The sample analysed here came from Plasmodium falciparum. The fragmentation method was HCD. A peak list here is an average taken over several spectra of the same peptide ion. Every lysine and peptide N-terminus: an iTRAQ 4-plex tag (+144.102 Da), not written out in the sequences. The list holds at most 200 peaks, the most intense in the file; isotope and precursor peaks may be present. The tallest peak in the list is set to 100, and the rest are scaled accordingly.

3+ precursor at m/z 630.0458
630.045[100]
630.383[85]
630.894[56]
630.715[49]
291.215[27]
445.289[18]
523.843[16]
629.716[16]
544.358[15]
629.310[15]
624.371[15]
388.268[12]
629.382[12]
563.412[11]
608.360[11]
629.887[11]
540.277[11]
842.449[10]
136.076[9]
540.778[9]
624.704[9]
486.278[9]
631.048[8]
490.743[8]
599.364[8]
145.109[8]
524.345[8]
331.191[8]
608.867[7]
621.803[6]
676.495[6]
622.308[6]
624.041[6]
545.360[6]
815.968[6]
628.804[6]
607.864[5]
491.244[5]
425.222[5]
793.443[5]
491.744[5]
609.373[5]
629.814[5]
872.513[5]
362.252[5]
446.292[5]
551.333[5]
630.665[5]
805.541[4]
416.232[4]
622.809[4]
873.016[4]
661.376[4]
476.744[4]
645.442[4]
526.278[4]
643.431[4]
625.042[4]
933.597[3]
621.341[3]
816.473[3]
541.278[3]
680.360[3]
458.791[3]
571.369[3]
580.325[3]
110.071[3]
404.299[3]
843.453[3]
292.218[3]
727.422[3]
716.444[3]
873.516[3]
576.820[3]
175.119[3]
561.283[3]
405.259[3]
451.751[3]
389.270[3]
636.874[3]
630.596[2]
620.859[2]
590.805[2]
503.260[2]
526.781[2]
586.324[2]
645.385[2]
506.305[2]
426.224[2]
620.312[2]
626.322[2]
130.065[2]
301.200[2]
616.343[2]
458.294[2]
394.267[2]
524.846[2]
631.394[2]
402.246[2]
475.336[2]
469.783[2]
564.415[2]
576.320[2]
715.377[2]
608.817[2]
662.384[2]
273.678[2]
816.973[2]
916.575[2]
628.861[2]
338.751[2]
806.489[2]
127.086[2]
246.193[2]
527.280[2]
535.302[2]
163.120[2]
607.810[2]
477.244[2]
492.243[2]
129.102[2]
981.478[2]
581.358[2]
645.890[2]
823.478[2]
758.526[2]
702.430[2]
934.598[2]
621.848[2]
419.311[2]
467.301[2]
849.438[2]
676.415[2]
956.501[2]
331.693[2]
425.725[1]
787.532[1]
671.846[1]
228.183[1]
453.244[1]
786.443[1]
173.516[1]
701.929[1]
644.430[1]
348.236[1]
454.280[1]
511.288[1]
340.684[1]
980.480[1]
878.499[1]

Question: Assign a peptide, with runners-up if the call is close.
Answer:
  INNLQDIQEIKK (0.99)

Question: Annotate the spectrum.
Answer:
291.215  y(1)
563.412  y(2)
676.495  y(3)
338.751  y(3) 2+
805.541  y(4)
933.597  y(5)
467.301  y(5) 2+
523.843  y(6) 2+
581.358  y(7) 2+
645.385  y(8) 2+
701.929  y(9) 2+
506.305  y(10) 3+
815.968  y(11) 2+
486.278  b(3)
599.364  b(4)
727.422  b(5)
842.449  b(6)
787.532  y(4)-H2O
394.267  y(4)-H2O 2+
916.575  y(5)-NH3
458.791  y(5)-NH3 2+
636.874  y(8)-NH3 2+
571.369  a(4)
624.041  p-H2O 3+
624.371  p-NH3 3+
630.045  p 3+
145.109  cleaved tag
292.218  y(1) iso1
524.345  y(6) 2+ iso1
524.846  y(6) 2+ iso2
564.415  y(2) iso1
624.704  p-NH3 3+ iso1
625.042  p-NH3 3+ iso2
630.383  p 3+ iso1
630.715  p 3+ iso2
631.048  p 3+ iso3
645.890  y(8) 2+ iso1
702.430  y(9) 2+ iso1
816.473  y(11) 2+ iso1
816.973  y(11) 2+ iso2
843.453  b(6) iso1
934.598  y(5) iso1